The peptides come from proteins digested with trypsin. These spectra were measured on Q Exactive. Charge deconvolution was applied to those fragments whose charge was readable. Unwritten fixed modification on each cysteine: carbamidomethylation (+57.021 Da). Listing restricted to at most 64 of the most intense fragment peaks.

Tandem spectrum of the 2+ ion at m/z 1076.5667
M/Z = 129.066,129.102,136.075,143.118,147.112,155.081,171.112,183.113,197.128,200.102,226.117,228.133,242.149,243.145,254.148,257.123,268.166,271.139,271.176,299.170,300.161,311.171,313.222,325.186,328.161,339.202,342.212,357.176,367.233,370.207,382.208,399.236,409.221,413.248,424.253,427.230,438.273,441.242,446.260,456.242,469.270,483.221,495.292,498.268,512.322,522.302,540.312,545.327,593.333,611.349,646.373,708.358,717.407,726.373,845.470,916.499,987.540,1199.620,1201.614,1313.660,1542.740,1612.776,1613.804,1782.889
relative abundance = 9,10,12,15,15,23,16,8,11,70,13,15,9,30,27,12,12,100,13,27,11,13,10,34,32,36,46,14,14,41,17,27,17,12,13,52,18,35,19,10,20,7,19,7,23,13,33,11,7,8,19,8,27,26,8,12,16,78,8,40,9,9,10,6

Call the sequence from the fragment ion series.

The precursor has m/z 1076.5667 and charge 2+, which gives a neutral mass of 2151.119 Da.

With water plus a proton (19.018) as the starting point, the y ladder from the C-terminus reads:
y1 147.112: +128.094 = K
y 446.260: +299.148 = a gap that could be L/I + W
y 545.327: +99.067 = V
y 646.373: +101.046 = T
y 717.407: +71.034 = A
y 845.470: +128.063 = Q
y 916.499: +71.029 = A
y 987.540: +71.041 = A
y 1199.620: +212.080 = a gap that could be D + P
y 1313.660: +114.040 = N
From: last y ion; to: whole peptide (MH+); difference: 838.47 = an unresolved gap

b series, N-terminal residue first, counted from a proton (1.007):
b 129.066: +128.059 = a gap that could be Q, or A + G
b 200.102: +71.036 = A
b 271.139: +71.037 = A
b 370.207: +99.068 = V
b 427.230: +57.023 = G
b 540.312: +113.082 = L/I
b 611.349: +71.037 = A
b 726.373: +115.024 = D

From b 726.373, y 1313.660 and the neutral mass: 113.10 = L/I

Partial sequence: {128.059}AAVGLADLN{212.080}AAQATV{299.148}K. Read L as L or I.

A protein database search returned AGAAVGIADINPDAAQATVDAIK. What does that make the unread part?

128.059 Da is AG, whose residues add up to 128.059.
212.080 Da is PD, whose residues add up to 212.080.
299.148 Da is DAI, whose residues add up to 299.148.
Its calculated mass is 2151.117 Da, and the precursor gives 2151.119.

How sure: firm
Fragment ions:
129.066  b2
129.102  y1-H2O
143.118  int(AV-CO)
147.112  y1
171.112  int(AV)
200.102  b3
228.133  int(IN)
242.149  int(AAV)
243.145  a4
271.139  b4
299.170  int(GAAV)
313.222  y3-H2O
325.186  int(INP)
342.212  a5
357.176  int(GIAD)
370.207  b5
399.236  a6
409.221  b6-H2O
427.230  b6
446.260  y4
483.221  int(PDAAQ)
522.302  b7-H2O
540.312  b7
545.327  y5
593.333  b8-H2O
611.349  b8
646.373  y6
708.358  b9-H2O
717.407  y7
726.373  b9
845.470  y8
916.499  y9
987.540  y10
1199.620  y12
1313.660  y13
1782.889  y18